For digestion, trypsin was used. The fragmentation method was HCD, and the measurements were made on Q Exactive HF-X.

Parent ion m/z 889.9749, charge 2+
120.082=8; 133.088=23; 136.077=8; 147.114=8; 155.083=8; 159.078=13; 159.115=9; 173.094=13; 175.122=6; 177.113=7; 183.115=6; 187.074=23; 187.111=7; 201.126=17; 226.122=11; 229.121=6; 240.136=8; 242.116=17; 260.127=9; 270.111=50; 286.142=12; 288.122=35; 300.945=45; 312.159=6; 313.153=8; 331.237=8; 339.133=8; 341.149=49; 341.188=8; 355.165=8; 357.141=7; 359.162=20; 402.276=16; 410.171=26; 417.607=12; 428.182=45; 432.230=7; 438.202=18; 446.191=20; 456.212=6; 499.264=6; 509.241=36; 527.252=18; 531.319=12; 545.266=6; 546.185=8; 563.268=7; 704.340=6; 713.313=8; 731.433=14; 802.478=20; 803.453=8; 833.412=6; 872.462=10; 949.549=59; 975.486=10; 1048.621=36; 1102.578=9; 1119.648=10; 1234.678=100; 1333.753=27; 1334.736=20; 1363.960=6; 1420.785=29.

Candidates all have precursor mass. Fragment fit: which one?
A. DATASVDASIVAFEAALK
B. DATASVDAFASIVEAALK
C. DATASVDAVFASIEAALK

C
b and y ions with a match: 14 for A, 14 for B and 17 for C.

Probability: 0.99
Ion assignments: 120.08 (imm. F); 147.11 (y1); 155.08 (int. AT-H2O); 159.08 (a2); 159.12 (int. SV-CO); 173.09 (int. AT); 183.12 (int. SI-H2O); 187.07 (b2); 187.11 (int. SV); 201.13 (int. SI); 260.13 (a3); 270.11 (b3-H2O); 286.14 (int. VDA); 288.12 (b3); 331.24 (y3); 341.15 (b4-H2O); 359.16 (b4); 402.28 (y4); 428.18 (b5-H2O); 446.19 (b5); 527.25 (b6-H2O); 531.32 (y5); 545.27 (b6); 713.31 (b8-H2O); 731.43 (y7); 802.48 (y8); 949.55 (y9); 1048.62 (y10); 1119.65 (y11); 1234.68 (y12); 1333.75 (y13); 1420.79 (y14)